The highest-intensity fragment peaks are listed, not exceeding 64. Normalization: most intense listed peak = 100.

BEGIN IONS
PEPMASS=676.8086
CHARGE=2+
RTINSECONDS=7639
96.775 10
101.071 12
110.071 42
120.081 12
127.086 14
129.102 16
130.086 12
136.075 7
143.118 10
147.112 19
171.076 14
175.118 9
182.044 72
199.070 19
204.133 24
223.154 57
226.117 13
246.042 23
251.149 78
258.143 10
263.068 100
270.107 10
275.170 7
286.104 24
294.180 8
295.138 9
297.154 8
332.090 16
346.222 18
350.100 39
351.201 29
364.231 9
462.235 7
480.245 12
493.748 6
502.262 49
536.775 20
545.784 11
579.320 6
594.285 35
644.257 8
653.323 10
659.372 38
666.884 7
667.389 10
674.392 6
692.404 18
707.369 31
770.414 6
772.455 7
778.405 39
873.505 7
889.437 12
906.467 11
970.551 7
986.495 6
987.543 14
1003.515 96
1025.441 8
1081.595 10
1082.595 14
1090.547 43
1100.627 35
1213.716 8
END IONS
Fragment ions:
- b2, 263.068
- y8, 1003.515
- y8^2, 502.262
- y9, 1090.547
- b3, 350.100
- y6, 778.405
- y4, 594.285
- y5, 707.369
- b3-CH4SO, 286.104
- y9-H2O^2, 536.775
- y1, 147.112
- b2-CH4SO, 199.070
- y1-H2O, 129.102
- b3-H2O, 332.090
- PQ internal, 226.117
- y1-NH3, 130.086
- y7-NH3, 889.437
- imm(Q), 101.071
- imm(F), 120.081
- y3, 480.245
- y7, 906.467
- PQA internal, 297.154
- y2, 294.180
- y3-H2O, 462.235
- y8-NH3, 986.495
- y8-NH3^2, 493.748
First choice: DM[+15.9949]SPQALNE[+57.0215]FK, probability 70%

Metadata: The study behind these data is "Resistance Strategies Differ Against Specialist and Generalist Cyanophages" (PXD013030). Recorded for this sample: organism: Synechococcus; treatment: cyanophage infection. Enzyme used for proteolysis: trypsin. Acquisition details: instrument Q Exactive, fragmentation HCD.